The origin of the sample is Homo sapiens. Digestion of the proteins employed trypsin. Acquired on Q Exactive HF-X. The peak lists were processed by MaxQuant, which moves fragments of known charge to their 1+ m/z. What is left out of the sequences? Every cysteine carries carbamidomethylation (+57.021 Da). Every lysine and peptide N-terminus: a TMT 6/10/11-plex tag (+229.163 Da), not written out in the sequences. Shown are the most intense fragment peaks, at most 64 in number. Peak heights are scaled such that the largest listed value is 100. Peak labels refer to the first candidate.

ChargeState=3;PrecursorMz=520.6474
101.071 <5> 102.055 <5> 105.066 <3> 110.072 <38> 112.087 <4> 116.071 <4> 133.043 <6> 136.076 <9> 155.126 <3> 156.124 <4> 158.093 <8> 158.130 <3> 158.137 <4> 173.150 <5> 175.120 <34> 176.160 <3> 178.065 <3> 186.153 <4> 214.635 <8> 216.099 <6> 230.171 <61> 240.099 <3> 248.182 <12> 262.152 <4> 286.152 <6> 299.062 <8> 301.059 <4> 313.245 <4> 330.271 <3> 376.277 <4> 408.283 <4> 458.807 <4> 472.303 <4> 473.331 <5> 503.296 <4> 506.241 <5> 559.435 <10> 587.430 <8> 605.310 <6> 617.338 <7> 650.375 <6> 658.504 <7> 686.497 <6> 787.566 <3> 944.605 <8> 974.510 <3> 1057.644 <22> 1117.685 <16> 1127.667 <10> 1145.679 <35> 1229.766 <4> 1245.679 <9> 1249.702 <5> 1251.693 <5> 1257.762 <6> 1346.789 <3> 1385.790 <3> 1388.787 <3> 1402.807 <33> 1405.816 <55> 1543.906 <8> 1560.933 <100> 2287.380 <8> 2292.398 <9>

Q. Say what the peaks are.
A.
175.120 y1 +R
503.296 y4 +SIQ
617.338 y5 +N
587.430 b1 +K
686.497 b2 +V
472.303 b4(2+) +QE
1057.644 b5 +N
1257.762 b7 +SI
158.093 y1-NH3
286.152 y2-NH3
559.435 a1
658.504 a2
1229.766 a7
101.071 immonium Q
102.055 immonium E
112.087 immonium R-NH3
230.171 whole tag

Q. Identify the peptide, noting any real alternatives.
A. KVQENSIQR (confidence 99%)

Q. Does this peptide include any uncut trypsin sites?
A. 1 in total, after K1.

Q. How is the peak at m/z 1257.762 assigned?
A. The annotation at m/z 1257.762 is b7, which stands for the first 7 residues (KVQENSI), charge 1+.

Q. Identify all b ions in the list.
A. b1, b2, b4, b5 and b7.

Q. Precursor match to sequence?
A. That is an error of +0.4 ppm, since the calculated m/z is 520.6472.